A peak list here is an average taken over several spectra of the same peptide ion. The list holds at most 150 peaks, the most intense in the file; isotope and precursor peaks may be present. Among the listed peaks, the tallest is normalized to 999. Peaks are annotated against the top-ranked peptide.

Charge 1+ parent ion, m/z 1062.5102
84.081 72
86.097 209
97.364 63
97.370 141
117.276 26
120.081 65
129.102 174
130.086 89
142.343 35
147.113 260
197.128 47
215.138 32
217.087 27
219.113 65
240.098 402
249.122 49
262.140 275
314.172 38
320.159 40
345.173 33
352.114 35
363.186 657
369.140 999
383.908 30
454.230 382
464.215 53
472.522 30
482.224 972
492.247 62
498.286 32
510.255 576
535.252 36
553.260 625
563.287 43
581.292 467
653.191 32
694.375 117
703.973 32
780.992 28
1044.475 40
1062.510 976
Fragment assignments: 369.14 b3, 1062.51 precursor, 482.22 b4, 363.19 y3, 553.26 b5, 510.26 y4, 581.29 y5, 240.10 b2, 454.23 a4, 262.14 y2, 147.11 y1, 86.10 Imm-L/I, 129.10 y1-H2O, 694.38 y6, 84.08 Imm-K-NH3, 120.08 Imm-F, 219.11 int(AF), 492.25 y4-H2O, 464.22 b4-H2O, 249.12 int(FT), 563.29 y5-H2O, 320.16 int(AFT), 314.17 int(EIA), 535.25 b5-H2O, 345.17 y3-H2O
Proposed peptide: Q[Gln->pyro-Glu]QEIAFTDK
Confidence: 99%
Mods: cyclisation to pyroglutamate on Q1
Calculated monoisotopic mass: 1061.5029 Da
Intensity explained: 91%
Protein: Histidine-binding periplasmic protein (hisJ, P0AEU0)
Protein's organism: Escherichia coli
Order not shown by the fragments: Q1-Q2

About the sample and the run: The sample is from Escherichia coli. Fragmented using HCD.